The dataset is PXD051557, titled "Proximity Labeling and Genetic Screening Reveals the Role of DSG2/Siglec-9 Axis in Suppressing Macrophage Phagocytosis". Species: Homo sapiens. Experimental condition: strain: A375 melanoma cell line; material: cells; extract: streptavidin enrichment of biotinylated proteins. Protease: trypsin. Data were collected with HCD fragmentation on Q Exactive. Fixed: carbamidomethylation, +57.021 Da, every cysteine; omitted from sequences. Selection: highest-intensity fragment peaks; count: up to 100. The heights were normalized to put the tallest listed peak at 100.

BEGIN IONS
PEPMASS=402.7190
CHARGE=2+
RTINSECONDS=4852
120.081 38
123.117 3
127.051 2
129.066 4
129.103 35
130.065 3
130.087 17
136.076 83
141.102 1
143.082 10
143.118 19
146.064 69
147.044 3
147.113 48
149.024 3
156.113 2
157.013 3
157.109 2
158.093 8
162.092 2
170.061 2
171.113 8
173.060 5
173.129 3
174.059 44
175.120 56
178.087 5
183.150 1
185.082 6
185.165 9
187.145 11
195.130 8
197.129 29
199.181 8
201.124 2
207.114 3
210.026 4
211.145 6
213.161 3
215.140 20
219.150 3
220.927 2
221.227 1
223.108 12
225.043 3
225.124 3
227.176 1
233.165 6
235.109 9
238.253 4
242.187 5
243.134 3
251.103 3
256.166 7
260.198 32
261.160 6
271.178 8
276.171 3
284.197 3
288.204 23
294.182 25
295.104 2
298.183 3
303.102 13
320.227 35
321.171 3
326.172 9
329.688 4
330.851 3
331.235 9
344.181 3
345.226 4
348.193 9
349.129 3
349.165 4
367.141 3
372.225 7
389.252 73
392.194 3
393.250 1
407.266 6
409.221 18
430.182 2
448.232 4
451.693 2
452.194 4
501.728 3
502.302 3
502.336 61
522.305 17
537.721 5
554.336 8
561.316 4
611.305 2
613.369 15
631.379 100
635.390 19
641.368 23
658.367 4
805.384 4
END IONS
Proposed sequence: [Acetyl]-MELGKGK
Probability: 85%
Competing matches: none
Modified residues: acetylation on the N-terminus
Calculated mass: 803.4211 Da
Precursor error: +2.9 ppm
Explained intensity: 39%
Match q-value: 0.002
From protein: WD repeat and coiled-coil-containing protein (WDCP, Q9H6R7)
Protein positions: 1-7
Species: Homo sapiens
Neutral mass: 803.423 Da
Residues the ladder does not order: G4-G6
Annotation:
631.379,y6
389.252,y4
146.064,a1
502.336,y5
147.113,y1
174.059,b1
129.103,y1-H2O
130.087,y1-NH3
613.369,y6-H2O
303.102,b2
195.130,y4++
372.225,y4-NH3